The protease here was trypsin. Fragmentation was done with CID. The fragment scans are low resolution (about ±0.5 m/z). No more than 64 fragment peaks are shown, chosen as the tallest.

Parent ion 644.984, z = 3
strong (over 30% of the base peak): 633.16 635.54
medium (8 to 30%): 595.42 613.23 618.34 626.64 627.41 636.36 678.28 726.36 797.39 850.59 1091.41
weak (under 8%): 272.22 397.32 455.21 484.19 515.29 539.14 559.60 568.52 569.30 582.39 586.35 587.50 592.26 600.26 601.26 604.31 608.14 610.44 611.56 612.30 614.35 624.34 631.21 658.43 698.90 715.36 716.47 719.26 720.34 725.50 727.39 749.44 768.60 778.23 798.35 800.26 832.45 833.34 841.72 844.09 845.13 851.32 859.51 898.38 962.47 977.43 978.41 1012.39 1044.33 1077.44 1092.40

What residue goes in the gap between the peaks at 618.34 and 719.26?
A gap of 100.92 fits threonine (T), residue mass 101.05.

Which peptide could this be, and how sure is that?
SQTTTVTTTNTAIESYSK, probability 99%

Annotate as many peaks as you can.
397.32 y3; 484.19 y4; 595.42 b12-18^2+; 600.26 b6-18; 604.31 b12^2+; 613.23 y5; 614.35 y5 iso1; 618.34 b6; 658.43 y12^2+; 719.26 b7; 726.36 y6; 727.39 y6 iso1; 797.39 y7; 798.35 y7 iso1; 850.59 b16^2+ or y16-18^2+; 859.51 y16^2+; 898.38 y8; 1012.39 y9

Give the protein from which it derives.
Dolichyl-diphosphooligosaccharide--protein glycosyltransferase subunit 1 (CGI_10023347, K1QWZ6), residues 164 to 181; the same sequence is also encoded elsewhere (other genes: 3).

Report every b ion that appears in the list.
b6, b7 and b12.

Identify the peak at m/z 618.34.
For m/z 618.34, the assignment is b6: the first 6 residues (SQTTTV), charge 1+.